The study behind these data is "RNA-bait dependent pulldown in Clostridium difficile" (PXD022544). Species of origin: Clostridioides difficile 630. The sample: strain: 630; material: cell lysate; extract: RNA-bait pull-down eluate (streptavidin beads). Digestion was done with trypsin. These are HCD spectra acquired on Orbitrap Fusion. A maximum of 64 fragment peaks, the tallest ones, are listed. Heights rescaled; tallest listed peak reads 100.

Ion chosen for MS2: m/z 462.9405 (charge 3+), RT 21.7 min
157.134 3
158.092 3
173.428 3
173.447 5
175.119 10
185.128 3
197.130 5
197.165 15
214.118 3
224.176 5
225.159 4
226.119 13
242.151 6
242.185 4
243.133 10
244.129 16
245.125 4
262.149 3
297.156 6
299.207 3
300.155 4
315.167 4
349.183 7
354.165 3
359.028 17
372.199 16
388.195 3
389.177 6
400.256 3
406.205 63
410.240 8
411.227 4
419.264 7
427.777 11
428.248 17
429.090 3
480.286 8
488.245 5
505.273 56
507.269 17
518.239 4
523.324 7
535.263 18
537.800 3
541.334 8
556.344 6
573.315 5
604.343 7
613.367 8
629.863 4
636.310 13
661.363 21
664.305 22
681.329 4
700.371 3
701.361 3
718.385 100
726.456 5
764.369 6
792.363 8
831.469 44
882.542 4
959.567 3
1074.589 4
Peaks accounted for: 175.119: y1 +R; 262.149: y2 +S; 349.183: y3 +S; 406.205: y4 +G; 505.273: y5 +V; 604.343: y6 +V; 661.363: y7 +G; 718.385: y8 +G; 831.469: y9 +L; 959.567: y10 +K; 480.286: y10++; 1074.589: y11 +D; 537.800: y11++; 573.315: y12++ +A; 629.863: y13++ +L; 242.185: b2 +KL; 428.248: b4 +AD; 556.344: b5 +K; 726.456: b7 +LG; 882.542: b9 +GV; 158.092: y1-NH3; 245.125: y2-NH3; 388.195: y4-H2O; 389.177: y4-NH3; 488.245: y5-NH3; 700.371: y8-H2O; 701.361: y8-NH3; 224.176: b2-H2O; 225.159: b2-NH3; 410.240: b4-H2O; 411.227: b4-NH3; 400.256: a4; 157.134: int(LA-CO); 185.128: int(LA); 214.118: int(GGV); 244.129: int(DK); 299.207: int(KLG); 300.155: int(LAD); 315.167: int(ADK)
Call: KLADKLGGVVGSSR (confidence 99%)
PTMs: none; Monoisotopic mass: 1385.7991 Da; Precursor error: +0.4 ppm; Cleavages seen: 13 of 13; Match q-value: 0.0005; Protein match: Alpha-subunit of electron transfer flavoprotein (etfA1, Q188I8); Protein positions: 239-252; Observed mass: 1385.800 Da; Residues the ladder does not order: none